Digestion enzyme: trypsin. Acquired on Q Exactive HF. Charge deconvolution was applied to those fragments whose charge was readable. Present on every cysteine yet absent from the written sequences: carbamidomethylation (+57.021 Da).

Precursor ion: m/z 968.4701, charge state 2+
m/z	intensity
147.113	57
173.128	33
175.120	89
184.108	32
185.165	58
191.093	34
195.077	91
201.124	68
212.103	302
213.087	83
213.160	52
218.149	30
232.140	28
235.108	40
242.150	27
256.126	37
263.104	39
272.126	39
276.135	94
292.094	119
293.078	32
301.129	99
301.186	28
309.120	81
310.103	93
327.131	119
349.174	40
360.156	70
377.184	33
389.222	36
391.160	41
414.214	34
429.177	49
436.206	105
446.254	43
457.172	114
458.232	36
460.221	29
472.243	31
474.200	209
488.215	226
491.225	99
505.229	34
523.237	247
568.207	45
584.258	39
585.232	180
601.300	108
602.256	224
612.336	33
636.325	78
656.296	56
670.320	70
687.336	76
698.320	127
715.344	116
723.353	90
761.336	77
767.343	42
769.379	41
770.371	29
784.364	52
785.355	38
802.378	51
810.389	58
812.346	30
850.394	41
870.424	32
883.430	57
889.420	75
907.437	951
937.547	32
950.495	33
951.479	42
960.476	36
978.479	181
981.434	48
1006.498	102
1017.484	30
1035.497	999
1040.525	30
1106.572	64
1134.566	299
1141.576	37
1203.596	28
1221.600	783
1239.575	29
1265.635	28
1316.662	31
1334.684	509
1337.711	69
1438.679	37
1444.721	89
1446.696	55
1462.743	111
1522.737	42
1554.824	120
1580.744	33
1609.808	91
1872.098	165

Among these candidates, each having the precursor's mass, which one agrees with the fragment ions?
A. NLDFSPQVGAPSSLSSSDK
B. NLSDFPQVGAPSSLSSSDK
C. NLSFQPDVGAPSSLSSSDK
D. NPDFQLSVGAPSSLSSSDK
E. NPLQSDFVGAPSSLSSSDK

D = NPDFQLSVGAPSSLSSSDK.

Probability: 99%
Peak labels:
- 147.11: y1
- 349.17: y3
- 436.21: y4
- 523.24: y5
- 636.33: y6
- 723.35: y7
- 810.39: y8
- 907.44: y9
- 978.48: y10
- 1035.50: y11
- 1134.57: y12
- 1221.60: y13
- 1334.68: y14
- 1462.74: y15
- 1609.81: y16
- 212.10: b2
- 327.13: b3
- 474.20: b4
- 602.26: b5
- 715.34: b6
- 802.38: b7
- 505.23: y5-H2O
- 889.42: y9-H2O
- 960.48: y10-H2O
- 1017.48: y11-H2O
- 1203.60: y13-H2O
- 1316.66: y14-H2O
- 1444.72: y15-H2O
- 195.08: b2-NH3
- 309.12: b3-H2O
- 310.10: b3-NH3
- 457.17: b4-NH3
- 585.23: b5-NH3
- 698.32: b6-NH3
- 784.36: b7-H2O
- 785.36: b7-NH3
- 883.43: b8-H2O
- 184.11: a2
- 173.13: internal-LS-CO
- 201.12: internal-LS
- 213.09: internal-PD
- 235.11: internal-DF-CO
- 242.15: internal-QL
- 263.10: internal-DF
- 272.13: internal-PSS
- 276.14: internal-FQ
- 360.16: internal-PDF
- 389.22: internal-FQL
- 391.16: internal-DFQ
- 472.24: internal-PSSLS
- 488.22: internal-PDFQ
- 601.30: internal-PDFQL